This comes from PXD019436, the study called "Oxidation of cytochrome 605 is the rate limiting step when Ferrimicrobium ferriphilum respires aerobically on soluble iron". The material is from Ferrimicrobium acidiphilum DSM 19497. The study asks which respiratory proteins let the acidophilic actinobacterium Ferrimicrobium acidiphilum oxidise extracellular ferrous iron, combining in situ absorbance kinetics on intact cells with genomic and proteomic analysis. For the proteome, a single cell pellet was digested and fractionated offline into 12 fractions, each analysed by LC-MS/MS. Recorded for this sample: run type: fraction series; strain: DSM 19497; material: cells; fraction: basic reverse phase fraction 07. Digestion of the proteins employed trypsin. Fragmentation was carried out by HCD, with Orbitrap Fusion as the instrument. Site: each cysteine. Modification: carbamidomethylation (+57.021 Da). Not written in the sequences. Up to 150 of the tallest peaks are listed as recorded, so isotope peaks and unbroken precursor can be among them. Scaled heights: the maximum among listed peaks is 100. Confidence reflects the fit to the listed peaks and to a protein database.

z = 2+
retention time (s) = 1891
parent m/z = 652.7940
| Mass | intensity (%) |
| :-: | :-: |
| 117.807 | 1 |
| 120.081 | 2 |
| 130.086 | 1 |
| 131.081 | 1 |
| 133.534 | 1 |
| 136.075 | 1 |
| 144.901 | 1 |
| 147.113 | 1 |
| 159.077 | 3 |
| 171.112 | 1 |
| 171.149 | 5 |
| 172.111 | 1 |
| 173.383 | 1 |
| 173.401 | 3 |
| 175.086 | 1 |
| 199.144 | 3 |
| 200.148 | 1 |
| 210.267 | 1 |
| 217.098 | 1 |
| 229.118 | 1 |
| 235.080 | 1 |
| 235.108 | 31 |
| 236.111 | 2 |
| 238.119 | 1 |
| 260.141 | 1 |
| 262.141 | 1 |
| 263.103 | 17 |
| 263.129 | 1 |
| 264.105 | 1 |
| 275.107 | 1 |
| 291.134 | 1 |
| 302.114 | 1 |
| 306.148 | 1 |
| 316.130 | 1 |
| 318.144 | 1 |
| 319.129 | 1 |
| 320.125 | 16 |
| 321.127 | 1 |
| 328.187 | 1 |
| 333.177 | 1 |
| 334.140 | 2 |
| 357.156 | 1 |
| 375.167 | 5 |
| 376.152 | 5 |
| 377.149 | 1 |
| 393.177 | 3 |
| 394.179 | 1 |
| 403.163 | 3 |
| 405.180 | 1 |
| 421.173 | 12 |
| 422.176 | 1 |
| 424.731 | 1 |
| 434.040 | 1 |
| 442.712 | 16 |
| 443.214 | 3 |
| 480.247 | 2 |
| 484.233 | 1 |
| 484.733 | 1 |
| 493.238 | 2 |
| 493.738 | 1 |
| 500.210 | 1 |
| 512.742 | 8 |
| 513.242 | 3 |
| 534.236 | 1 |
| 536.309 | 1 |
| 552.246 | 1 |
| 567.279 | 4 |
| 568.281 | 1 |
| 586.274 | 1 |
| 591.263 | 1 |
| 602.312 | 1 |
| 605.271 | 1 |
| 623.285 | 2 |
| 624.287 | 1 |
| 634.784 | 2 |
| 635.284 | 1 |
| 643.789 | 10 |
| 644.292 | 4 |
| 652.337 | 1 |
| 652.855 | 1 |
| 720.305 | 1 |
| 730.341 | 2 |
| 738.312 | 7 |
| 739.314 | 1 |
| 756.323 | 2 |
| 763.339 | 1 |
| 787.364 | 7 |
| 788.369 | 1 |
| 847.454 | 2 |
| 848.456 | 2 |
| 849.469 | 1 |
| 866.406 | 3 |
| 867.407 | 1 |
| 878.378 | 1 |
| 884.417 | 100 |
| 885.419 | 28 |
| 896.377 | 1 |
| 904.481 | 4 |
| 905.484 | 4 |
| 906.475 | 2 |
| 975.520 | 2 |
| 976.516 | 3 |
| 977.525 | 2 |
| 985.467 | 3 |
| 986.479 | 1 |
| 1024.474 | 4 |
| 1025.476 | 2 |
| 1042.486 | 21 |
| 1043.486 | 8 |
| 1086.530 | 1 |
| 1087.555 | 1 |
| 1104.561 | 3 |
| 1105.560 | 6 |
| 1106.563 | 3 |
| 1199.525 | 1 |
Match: DFGTPGYSFADK
Confidence in the match: 99%
Runners-up: n/a
Mods: none
Elemental formula: C60H81N13O20
Bonds covered: 10 of 11
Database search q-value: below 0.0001
Residues the ladder does not order: D1-F2
Annotated peaks:
F immonium: 120.081
y1-NH3: 130.086
internal GT-CO: 131.081
Y immonium: 136.075
y1: 147.113
internal GT: 159.077
a2: 235.108
a2 iso1: 236.111
y2: 262.141
b2: 263.103
b2 iso1: 264.105
b3-H2O: 302.114
internal FGT: 306.148
internal PGY: 318.144
b3: 320.125
b3 iso1: 321.127
y3: 333.177
internal FAD: 334.140
a4: 393.177
a4 iso1: 394.179
b4-H2O: 403.163
internal PGYS: 405.180
b4: 421.173
b4 iso1: 422.176
y8²⁺: 442.712
y8²⁺ iso1: 443.214
y4: 480.247
y9-H2O²⁺: 484.233
y9-H2O²⁺ iso1: 484.733
y9²⁺: 493.238
y9²⁺ iso1: 493.738
b5-H2O: 500.210
y10-H2O²⁺: 512.742
y10-H2O²⁺ iso1: 513.242
internal PGYSF: 552.246
y5: 567.279
y5 iso1: 568.281
y11-H2O²⁺: 586.274
internal PGYSFA: 623.285
internal PGYSFA iso1: 624.287
p-H2O²⁺: 643.789
p-H2O²⁺ iso1: 644.292
b7-H2O: 720.305
y6: 730.341
b7: 738.312
b7 iso1: 739.314
y7: 787.364
y7 iso1: 788.369
y8-H2O: 866.406
y8-H2O iso1: 867.407
y8: 884.417
y8 iso1: 885.419
y9: 985.467
y10-H2O: 1024.474
y10-H2O iso1: 1025.476
y10: 1042.486
y10 iso1: 1043.486